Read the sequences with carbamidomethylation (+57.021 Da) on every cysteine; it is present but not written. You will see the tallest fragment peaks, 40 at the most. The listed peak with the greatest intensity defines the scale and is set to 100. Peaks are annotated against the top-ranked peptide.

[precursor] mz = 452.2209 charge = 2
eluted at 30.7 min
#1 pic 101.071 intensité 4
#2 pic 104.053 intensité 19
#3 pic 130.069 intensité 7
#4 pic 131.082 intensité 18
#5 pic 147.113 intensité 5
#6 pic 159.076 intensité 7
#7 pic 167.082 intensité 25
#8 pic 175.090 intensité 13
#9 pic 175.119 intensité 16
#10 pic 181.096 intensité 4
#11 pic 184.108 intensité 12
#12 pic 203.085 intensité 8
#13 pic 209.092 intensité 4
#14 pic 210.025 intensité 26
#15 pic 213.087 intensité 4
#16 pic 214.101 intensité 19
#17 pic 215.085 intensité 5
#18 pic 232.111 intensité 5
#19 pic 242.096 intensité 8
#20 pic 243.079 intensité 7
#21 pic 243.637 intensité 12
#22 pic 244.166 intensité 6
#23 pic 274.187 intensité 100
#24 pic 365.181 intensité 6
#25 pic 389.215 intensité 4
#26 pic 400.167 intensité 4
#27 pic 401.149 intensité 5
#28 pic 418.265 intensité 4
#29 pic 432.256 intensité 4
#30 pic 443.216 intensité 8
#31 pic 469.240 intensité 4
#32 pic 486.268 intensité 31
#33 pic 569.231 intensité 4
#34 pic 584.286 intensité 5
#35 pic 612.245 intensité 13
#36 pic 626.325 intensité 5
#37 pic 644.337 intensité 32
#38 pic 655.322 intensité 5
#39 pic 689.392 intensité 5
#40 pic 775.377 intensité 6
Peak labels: 175.119 (y1); 274.187 (y2); 389.215 (y3); 486.268 (y4); 243.637 (y4++); 644.337 (y6); 775.377 (y7); 469.240 (y4-NH3); 626.325 (y6-H2O); 242.096 (b2-H2O); 243.079 (b2-NH3); 400.167 (b4-H2O); 401.149 (b4-NH3); 612.245 (b6-H2O); 101.071 (a1); 232.111 (a2); 443.216 (prec-H2O++); 131.082 (int(GT-CO)); 159.076 (int(GT)); 213.087 (int(PD)); 104.053 (immonium M)
Candidates, best first:
1) QMGTPDVR (confidence 0.99)
Elemental formula: C36H62N12O13S
Mass error: -0.8 ppm
Share of listed intensity explained: 65%
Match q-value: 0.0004
Order taken from the database: G3-T4

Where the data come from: The enzyme used for digestion was trypsin. MS2 spectra: HCD, acquired on Q Exactive.